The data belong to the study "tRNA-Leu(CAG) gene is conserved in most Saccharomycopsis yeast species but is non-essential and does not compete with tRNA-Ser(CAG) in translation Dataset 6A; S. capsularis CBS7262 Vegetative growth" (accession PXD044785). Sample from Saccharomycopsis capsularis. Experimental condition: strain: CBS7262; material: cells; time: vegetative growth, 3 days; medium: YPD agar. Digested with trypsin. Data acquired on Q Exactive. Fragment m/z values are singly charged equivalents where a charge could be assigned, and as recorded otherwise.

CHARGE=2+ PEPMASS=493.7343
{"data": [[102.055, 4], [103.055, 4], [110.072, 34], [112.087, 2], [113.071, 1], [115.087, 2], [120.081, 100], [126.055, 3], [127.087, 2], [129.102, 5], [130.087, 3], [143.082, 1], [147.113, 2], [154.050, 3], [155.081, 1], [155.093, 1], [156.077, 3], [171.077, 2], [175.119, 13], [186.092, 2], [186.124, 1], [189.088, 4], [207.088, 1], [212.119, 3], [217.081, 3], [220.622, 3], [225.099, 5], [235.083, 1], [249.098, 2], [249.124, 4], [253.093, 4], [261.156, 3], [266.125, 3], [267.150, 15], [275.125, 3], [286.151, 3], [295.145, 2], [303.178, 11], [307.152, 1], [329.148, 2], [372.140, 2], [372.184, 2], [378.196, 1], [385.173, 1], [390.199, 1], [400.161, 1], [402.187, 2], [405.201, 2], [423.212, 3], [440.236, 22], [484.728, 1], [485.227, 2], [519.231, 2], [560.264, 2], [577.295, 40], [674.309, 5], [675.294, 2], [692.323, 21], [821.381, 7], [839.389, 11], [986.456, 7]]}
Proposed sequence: FFDHHQR
How sure: 0.99
Mods: none | Chemical formula: C45H59N15O11 | Calculated monoisotopic mass: 985.4518 Da | Mass error: +2.2 ppm | Backbone bonds with an ion: 6 of 6 | Residues the ladder does not order: none
Peak annotations: imm H at 110.072, imm R-NH3 at 112.087, imm F at 120.081, y1 at 175.119, internal-DH-CO at 225.099, internal-DH at 253.093, internal-HQ at 266.125, a2 at 267.150, internal-HH at 275.125, y2-NH3 at 286.151, b2 at 295.145, y2 at 303.178, internal-FDH at 400.161, y3-NH3 at 423.212, y3 at 440.236, p-H2O++ at 484.728, y4-NH3 at 560.264, y4 at 577.295, y5-H2O at 674.309, y5-NH3 at 675.294, y5 at 692.323, y6-H2O at 821.381, y6 at 839.389, p at 986.456